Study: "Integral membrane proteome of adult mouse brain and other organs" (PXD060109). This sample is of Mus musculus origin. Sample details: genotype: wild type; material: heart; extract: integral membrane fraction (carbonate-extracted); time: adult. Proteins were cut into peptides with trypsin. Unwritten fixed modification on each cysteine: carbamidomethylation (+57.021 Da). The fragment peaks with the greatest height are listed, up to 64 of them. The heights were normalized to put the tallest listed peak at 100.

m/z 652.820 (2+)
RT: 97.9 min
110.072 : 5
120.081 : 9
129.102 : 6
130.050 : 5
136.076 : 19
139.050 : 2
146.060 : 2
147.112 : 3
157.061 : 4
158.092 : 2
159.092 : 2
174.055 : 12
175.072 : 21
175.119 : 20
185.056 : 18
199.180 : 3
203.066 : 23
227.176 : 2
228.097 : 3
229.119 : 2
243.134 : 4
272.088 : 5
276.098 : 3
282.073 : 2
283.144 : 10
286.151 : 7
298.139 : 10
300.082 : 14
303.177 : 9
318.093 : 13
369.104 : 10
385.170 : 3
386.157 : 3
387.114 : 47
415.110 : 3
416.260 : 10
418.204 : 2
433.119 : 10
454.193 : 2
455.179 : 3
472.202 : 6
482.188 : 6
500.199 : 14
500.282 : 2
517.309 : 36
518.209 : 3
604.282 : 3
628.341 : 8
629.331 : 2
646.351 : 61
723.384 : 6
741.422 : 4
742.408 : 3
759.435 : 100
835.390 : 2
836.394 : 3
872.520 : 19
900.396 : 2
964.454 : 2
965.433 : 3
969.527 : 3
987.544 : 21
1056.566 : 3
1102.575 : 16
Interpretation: DSDS[Formyl]ILETLQR
Estimated probability: 90%
Alternatives: n/a
PTMs: formylation on S4
Molecular formula: C53H89N15O23
Calculated mass: 1303.6256 Da
Explained intensity: 66%
Bonds covered: 9 of 10
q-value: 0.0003
Source protein: NADH dehydrogenase [ubiquinone] flavoprotein 2, mitochondrial (Ndufv2, Q9D6J6)
Organism: Mus musculus
Precursor neutral mass: 1303.625 Da
Residues whose order the peaks leave open: D1-S2
Assignments:
175.119,y1
303.177,y2
416.260,y3
517.309,y4
646.351,y5
759.435,y6
872.520,y7
987.544,y8
1102.575,y9
203.066,b2
318.093,b3
433.119,b4
158.092,y1-NH3
286.151,y2-NH3
500.282,y4-NH3
628.341,y5-H2O
629.331,y5-NH3
741.422,y6-H2O
742.408,y6-NH3
969.527,y8-H2O
185.056,b2-H2O
300.082,b3-H2O
415.110,b4-H2O
175.072,a2
199.180,internal IL-CO
227.176,internal IL
229.119,internal S[Formyl]I
243.134,internal LE